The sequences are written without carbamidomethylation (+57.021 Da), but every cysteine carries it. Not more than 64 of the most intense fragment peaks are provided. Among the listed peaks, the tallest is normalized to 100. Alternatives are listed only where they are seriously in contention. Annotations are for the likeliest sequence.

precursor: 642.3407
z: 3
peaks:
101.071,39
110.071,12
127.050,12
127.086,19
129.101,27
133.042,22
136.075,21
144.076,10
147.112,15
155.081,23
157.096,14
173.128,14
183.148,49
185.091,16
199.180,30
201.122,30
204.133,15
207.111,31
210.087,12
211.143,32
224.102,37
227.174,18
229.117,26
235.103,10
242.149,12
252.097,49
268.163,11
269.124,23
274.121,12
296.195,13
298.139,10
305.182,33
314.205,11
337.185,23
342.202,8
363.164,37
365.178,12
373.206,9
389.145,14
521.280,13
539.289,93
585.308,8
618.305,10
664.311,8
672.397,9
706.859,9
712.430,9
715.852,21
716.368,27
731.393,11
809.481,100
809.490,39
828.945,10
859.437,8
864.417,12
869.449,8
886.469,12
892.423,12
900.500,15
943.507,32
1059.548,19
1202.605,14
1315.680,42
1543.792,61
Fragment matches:
* 147.11 = y1 +K
* 204.13 = y2 +G
* 305.18 = y3 +T
* 539.29 = y5 +PH
* 943.51 = y9
* 1202.61 = y11 +CV
* 1315.68 = y12 +L
* 715.85 = y13^2+ +D
* 1543.79 = y14 +I
* 828.95 = y15^2+ +L
* 269.12 = b3 +NGP
* 129.10 = y1-H2O
* 521.28 = y5-H2O
* 869.45 = y8-NH3
* 706.86 = y13-H2O^2+
* 252.10 = b3-NH3
* 365.18 = b4-NH3
* 144.08 = a2
* 268.16 = int GPL
* 342.20 = int LID
* 389.15 = int DLC
* 110.07 = imm H
* 133.04 = imm C(cam)
Candidates:
1) NGPLIDLCVGPHIPHTGK, confident
Mods: only the fixed ones
Molecular formula: C85H137N25O24S
Share of listed intensity explained: 39%
Protein: Threonine--tRNA ligase, cytoplasmic (DASC09_049320, A0AAV5QSP4)
Residues the ladder does not order: N1-P3, C8-V9, G10-I13, P14-H15

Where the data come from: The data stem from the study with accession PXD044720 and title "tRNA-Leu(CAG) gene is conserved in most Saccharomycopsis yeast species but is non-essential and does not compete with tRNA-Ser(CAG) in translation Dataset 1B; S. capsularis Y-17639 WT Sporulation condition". This one is from Saccharomycopsis capsularis. Recorded for this sample: strain: Y-17639; genotype: wild type; material: cells; medium: YM agar; time: 24 days; condition: sporulation. The proteins had been digested by trypsin. Instrument for these spectra: Q Exactive. Multiply charged fragments may be listed at their singly charged m/z, since the data were charge-deconvoluted.